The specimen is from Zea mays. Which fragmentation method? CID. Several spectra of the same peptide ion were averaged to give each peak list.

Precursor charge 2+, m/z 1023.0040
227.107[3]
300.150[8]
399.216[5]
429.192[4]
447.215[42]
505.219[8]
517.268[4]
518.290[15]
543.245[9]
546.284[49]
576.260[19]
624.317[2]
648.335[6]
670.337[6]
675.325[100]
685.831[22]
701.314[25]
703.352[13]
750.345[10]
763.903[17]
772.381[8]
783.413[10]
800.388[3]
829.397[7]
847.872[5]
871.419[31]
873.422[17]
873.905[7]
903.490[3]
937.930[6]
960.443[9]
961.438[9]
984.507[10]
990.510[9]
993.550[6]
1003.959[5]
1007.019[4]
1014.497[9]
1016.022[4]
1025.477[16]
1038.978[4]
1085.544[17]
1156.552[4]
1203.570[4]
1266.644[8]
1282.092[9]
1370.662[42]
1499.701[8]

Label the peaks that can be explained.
{"y2": 227.107, "y6": 543.245, "y8": 701.314, "y10": 871.419, "y11": 984.507, "y12": 1085.544, "y15": 1370.662, "y15²⁺": 685.831, "y16": 1499.701, "y16²⁺": 750.345, "y18²⁺": 873.422, "y19²⁺": 937.930, "b3": 300.150, "b4": 447.215, "b5": 546.284, "b6": 675.325, "b7": 772.381, "b8": 829.397, "b9": 960.443, "b11-H2O": 1156.552, "a5": 518.290, "precursor-NH3²⁺": 1014.497, "internal-EFVE": 505.219, "b9 isotope": 961.438}

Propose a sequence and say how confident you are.
AVEFVEPGMTLGLGTGSTAAH, secure, 99%